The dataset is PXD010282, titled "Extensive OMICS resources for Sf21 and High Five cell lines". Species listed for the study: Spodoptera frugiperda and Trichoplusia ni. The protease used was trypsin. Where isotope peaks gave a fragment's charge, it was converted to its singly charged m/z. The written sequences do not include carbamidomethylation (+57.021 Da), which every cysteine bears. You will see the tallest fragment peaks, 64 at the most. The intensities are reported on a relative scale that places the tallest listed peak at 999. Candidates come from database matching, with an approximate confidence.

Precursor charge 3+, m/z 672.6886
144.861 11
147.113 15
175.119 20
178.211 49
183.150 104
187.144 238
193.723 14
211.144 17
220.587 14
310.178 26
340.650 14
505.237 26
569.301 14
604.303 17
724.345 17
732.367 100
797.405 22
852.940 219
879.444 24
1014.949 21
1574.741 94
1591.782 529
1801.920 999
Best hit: TLPLQTRPTEQFVENSR
Match confidence: secure
Mods: none
Formula: C87H142N26O29
Error: +0.2 ppm
Share of listed intensity explained: 92%
Cleavages seen: 8 of 16
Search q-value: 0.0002
Source protein: Uncharacterized protein LOC113504913 (LOC113504913, A0A7E5WSE6)
Location: 108-124
Protein's organism: Trichoplusia ni
Order not shown by the fragments: T1-L2, T6-E10, Q11-F12, E14-S16
Interpreted peaks:
* 175.119 = y1
* 505.237 = y4
* 604.303 = y5
* 879.444 = y7
* 732.367 = y12++
* 1591.782 = y13
* 852.940 = y14++
* 1801.920 = y15
* 1574.741 = y13-NH3
* 187.144 = a2
* 183.150 = int. LP-CO
* 211.144 = int. LP